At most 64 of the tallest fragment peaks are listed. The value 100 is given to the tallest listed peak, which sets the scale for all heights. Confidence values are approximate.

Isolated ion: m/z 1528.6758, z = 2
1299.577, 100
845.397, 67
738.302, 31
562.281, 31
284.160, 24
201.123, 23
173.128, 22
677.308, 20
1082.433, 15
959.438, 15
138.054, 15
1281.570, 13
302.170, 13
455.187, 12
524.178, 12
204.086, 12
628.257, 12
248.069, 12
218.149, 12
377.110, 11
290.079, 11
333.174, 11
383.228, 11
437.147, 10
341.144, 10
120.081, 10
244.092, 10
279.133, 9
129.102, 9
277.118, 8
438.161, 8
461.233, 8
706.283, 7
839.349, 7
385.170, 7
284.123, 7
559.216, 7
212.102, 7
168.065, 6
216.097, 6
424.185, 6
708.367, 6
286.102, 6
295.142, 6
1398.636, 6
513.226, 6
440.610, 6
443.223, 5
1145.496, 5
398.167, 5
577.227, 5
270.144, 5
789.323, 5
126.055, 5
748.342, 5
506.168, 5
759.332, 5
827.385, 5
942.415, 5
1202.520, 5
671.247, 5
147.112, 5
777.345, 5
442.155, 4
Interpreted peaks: y1 = 147.11 | y2 = 218.15 | y3 = 333.17 | y4 = 461.23 | y5 = 562.28 | y6 = 677.31 | y7 = 748.34 | y8 = 845.40 | y9 = 959.44 | y11 = 1145.50 | y12 = 1202.52 | y13 = 1299.58 | y14 = 1398.64 | b2 = 201.12 | b3 = 302.17 | b7 = 777.35 | y1-H2O = 129.10 | y4-H2O = 443.22 | y8-H2O = 827.39 | y9-NH3 = 942.42 | y13-H2O = 1281.57 | b3-H2O = 284.16 | b4-H2O = 383.23 | b7-H2O = 759.33 | a2 = 173.13 | internal NP = 212.10 | internal SQ = 216.10 | internal QD = 244.09 | internal SC[Carbamidomethyl] = 248.07 | internal EF = 277.12 | internal PAD = 284.12 | internal C[Carbamidomethyl]E = 290.08 | internal FF = 295.14 | internal ENP = 341.14 | internal SC[Carbamidomethyl]E = 377.11 | internal PADT = 385.17 | internal GENP = 398.17 | internal EFF = 424.19 | internal C[Carbamidomethyl]EF = 437.15 | internal PGGEN = 455.19 | internal PADTQ = 513.23 | internal SC[Carbamidomethyl]EF = 524.18 | internal PADTQD = 628.26 | imm. F = 120.08
Match: TVTVSC[Carbamidomethyl]EFFESQDQVPGGENPADTQDAK
Est. probability: 0.99
Mods: carbamidomethylation on C6
Elemental formula: C128H194N34O51S
Error: +0.6 ppm
Matched intensity: 78%
Backbone bonds with an ion: 16 of 27
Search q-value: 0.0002
Species: Rattus norvegicus
Observed mass: 3055.337 Da
Residues whose order the peaks leave open: T1-V2, V4-E7, F8-Q14, G18-E19

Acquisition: Sampled organism(s): Rattus norvegicus. Experimental condition: method: nanoLC-MS/MS, data-dependent acquisition, label-free. The peptides result from digestion with trypsin.